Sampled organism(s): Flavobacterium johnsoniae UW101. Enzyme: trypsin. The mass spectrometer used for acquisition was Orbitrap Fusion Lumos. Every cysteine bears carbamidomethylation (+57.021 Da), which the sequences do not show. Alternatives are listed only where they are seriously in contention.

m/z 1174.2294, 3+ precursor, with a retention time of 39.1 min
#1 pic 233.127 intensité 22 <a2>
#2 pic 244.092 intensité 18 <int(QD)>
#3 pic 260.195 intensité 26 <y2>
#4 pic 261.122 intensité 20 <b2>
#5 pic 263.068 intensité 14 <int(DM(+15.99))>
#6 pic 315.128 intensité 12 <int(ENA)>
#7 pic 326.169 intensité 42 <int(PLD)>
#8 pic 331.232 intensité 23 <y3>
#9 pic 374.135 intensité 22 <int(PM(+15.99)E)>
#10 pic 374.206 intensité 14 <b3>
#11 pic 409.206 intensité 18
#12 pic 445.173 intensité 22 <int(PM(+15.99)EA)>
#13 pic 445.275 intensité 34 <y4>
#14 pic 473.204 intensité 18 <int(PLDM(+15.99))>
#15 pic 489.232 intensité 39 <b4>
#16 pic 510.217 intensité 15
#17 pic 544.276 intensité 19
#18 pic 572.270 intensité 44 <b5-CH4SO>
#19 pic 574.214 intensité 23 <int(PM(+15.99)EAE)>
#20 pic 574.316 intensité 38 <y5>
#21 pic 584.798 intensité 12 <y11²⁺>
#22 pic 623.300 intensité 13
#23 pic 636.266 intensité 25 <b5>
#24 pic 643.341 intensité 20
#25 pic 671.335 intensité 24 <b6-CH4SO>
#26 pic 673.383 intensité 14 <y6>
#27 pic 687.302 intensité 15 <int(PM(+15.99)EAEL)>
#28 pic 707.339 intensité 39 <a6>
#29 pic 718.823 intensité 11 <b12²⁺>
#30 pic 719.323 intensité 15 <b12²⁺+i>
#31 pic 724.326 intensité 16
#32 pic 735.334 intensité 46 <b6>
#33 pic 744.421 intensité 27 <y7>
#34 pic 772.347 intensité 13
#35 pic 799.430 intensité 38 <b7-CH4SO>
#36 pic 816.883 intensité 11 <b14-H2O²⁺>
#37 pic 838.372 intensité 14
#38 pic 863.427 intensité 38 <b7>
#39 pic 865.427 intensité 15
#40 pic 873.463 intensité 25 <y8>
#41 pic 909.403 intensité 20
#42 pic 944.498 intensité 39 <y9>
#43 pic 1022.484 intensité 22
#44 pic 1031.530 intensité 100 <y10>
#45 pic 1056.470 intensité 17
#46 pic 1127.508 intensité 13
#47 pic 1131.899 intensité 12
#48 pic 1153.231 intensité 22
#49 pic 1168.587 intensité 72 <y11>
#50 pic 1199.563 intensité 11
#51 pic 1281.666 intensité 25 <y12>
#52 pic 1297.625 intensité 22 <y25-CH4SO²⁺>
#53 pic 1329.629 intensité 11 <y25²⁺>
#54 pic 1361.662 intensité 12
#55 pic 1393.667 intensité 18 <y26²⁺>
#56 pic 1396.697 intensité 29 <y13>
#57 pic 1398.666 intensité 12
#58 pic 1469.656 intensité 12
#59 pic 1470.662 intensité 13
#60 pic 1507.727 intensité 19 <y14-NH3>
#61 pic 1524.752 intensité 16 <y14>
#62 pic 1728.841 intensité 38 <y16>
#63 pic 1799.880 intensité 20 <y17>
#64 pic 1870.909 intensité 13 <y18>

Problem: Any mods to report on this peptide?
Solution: Yes. Modification entry: oxidation on M5 and oxidation on M9.

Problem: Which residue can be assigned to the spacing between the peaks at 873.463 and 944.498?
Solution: That is a gap of 71.035, so it matches alanine (A) (residue mass 71.037).

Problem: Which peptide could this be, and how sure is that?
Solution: YPLDM(+15.99)VKPM(+15.99)EAELTAAGFQDLHSAEAVENAIK
Conf.: near certain

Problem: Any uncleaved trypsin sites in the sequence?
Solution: None were missed.

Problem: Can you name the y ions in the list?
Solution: y2, y3, y4, y5, y6, y7, y8, y9, y10, y11, y12, y13, y14, y16, y17, y18, y25 and y26.